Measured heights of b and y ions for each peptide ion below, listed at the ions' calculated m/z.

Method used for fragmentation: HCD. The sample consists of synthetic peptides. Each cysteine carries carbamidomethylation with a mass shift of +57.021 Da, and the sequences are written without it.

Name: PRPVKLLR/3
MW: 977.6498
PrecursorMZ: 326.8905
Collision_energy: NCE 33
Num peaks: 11
175.119 999 y1
254.161 669 b2
288.203 609 y2
289.692 20 b5++
351.214 80 b3
401.287 839 y3
441.306 80 y7++
450.282 240 b4
529.382 210 y4
578.377 180 b5
628.450 80 y5

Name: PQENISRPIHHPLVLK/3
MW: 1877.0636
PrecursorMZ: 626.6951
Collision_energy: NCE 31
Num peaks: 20
147.113 949 y1
226.119 659 b2
260.197 370 y2
355.161 130 b3
359.265 140 y3
413.214 100 b7++
569.402 360 y5
586.812 230 b10++
648.899 160 y11++
655.342 470 b11++
703.868 180 b12++
706.461 110 y6
760.410 260 b13++
762.462 360 y13++
809.944 260 b14++
825.421 250 b7
826.983 999 y14++
866.486 180 b15++
891.013 410 y15++
1172.617 210 b10

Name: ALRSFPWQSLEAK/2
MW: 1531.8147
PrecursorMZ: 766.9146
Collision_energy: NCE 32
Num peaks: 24
147.113 522 y1
185.128 31 b2
218.150 953 y2
336.695 200 b6++
341.230 184 b3
347.193 215 y3
428.262 61 b4
429.735 230 b7++
460.277 200 y4
493.764 261 b8++
537.280 384 b9++
547.309 430 y5
575.330 661 b5
658.343 123 b11++
672.383 46 b6
675.367 138 y6
858.462 615 b7
958.499 476 y8
986.521 538 b8
1073.553 553 b9
1186.637 353 b10
1192.600 108 y10
1315.679 999 b11
1386.716 338 b12

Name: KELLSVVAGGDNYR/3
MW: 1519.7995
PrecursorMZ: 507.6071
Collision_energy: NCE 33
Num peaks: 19
175.119 60 y1
258.145 40 b2
286.176 10 b5++
312.640 10 y5++
338.182 40 y2
341.151 20 y6++
371.229 30 b3
376.670 30 y7++
385.245 10 b7++
452.225 220 y3
484.313 40 b4
567.252 90 y4
571.345 140 b5
624.274 270 y5
670.413 659 b6
681.295 999 y6
752.332 759 y7
769.482 210 b7
851.401 80 y8

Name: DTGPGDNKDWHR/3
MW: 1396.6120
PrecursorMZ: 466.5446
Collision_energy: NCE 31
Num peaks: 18
175.119 140 y1
217.082 150 b2
249.632 50 y3++
307.146 20 y4++
312.178 90 y2
371.193 20 y5++
428.215 160 y6++
485.728 60 y7++
498.257 210 y3
514.239 290 y8++
562.765 539 y9++
591.276 999 y10++
613.284 180 y4
641.800 20 y11++
741.379 40 y5
855.422 60 y6
970.449 20 y7
1027.470 60 y8

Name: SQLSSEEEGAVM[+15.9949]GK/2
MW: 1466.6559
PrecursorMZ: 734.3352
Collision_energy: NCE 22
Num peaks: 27
147.113 20 y1
204.134 180 y2
216.098 999 b2
329.182 509 b3
351.170 310 y3
416.214 200 b4
450.238 170 y4
503.246 40 b5
521.275 70 y5
526.732 10 y10++
578.297 290 y6
626.790 360 y12++
632.289 90 b6
690.819 50 y13++
707.339 210 y7
761.331 60 b7
836.382 280 y8
890.374 110 b8
947.395 50 b9
965.424 220 y9
1018.432 100 b10
1052.456 430 y10
1117.501 100 b11
1139.489 809 y11
1252.573 599 y12
1264.536 100 b12
1321.558 10 b13

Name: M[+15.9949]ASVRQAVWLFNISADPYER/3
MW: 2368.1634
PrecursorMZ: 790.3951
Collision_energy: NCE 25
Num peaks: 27
175.119 42 y1
219.080 21 b2
430.226 64 b8++
523.266 446 b9++
532.754 21 y9++
561.281 85 b5
564.278 425 y4
579.808 425 b10++
606.288 42 y10++
653.342 213 b11++
679.305 213 y5
689.340 21 b6
710.364 255 b12++
750.342 255 y6
755.870 21 y12++
760.377 64 b7
766.906 319 b13++
810.422 21 b14++
837.374 999 y7
859.445 404 b8
950.458 234 y8
1045.525 213 b9
1064.501 276 y9
1158.609 234 b10
1211.569 170 y10
1305.677 64 b11
1324.653 42 y11

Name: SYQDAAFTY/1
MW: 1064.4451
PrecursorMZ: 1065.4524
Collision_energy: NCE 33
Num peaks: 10
182.081 130 y1
251.103 819 b2
283.129 470 y2
379.161 629 b3
430.197 60 y3
494.188 999 b4
565.225 629 b5
636.262 400 b6
783.331 50 b7
884.378 30 b8

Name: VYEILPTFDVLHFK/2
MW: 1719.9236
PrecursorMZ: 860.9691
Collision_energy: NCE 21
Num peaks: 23
147.113 10 y1
263.139 140 b2
294.181 40 y2
392.182 380 b3
431.240 40 y3
505.266 569 b4
544.324 20 y4
552.298 60 y9++
608.840 60 y10++
618.350 500 b5
643.393 20 y5
665.382 50 y11++
715.403 10 b6
729.903 120 y12++
758.420 20 y6
811.435 40 y13++
905.488 10 y7
1006.536 20 y8
1103.588 999 y9
1216.672 180 y10
1329.757 50 y11
1427.757 10 b12
1458.799 30 y12

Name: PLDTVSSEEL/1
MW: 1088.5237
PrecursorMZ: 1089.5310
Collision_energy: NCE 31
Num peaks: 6
211.144 190 b2
326.171 999 b3
427.219 869 b4
526.287 320 b5
613.319 160 b6
958.436 240 b9